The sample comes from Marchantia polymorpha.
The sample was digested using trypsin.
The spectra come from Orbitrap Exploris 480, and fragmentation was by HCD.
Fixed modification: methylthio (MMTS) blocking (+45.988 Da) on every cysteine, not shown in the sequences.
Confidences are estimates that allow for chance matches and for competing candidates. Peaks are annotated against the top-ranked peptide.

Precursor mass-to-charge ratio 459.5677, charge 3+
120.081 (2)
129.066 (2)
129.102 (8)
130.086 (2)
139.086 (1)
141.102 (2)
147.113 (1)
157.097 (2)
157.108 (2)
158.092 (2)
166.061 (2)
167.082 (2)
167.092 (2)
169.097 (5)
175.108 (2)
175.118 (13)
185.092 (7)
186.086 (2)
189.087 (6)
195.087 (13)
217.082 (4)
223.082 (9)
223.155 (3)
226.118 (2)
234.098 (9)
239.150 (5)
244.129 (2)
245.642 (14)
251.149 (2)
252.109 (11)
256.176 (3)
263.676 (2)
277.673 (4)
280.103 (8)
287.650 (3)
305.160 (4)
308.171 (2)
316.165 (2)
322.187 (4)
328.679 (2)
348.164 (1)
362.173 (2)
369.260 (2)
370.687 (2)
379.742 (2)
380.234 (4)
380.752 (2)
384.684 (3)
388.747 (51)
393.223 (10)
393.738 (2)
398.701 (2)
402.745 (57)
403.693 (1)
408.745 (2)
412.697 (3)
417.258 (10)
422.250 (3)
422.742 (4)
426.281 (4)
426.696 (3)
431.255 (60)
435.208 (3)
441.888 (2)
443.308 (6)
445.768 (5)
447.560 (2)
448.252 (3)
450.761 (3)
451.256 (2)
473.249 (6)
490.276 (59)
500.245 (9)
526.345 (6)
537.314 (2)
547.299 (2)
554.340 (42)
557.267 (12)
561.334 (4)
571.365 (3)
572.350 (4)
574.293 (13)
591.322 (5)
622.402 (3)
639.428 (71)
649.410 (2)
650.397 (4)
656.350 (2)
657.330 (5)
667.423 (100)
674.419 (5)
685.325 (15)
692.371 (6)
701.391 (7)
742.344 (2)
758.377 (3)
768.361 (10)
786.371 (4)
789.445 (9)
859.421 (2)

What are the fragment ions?
y1+ +R = 175.118 | y2+ +F = 322.187 | y3+ +A = 393.223 | y4+ +P = 490.276 | y4++ = 245.642 | y5+ +T = 591.322 | y6+ +T = 692.371 | b2+ +VR = 256.176 | b4+ +ED = 500.245 | b5+ +G = 557.267 | b6+ +Q = 685.325 | b7+ +T = 786.371 | y1-H2O+ = 157.108 | y1-NH3+ = 158.092 | y2-NH3+ = 305.160 | y4-NH3+ = 473.249 | y5-NH3+ = 574.293 | y5-NH3++ = 287.650 | b2-NH3+ = 239.150 | b2-NH3++ = 120.081 | b7-H2O+ = 768.361 | b7-H2O++ = 384.684 | b8-H2O++ = 435.208 | a6+ = 657.330 | a7+ = 758.377 | int PAF = 316.165

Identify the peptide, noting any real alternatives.
VREDGQTTPAFR 0.99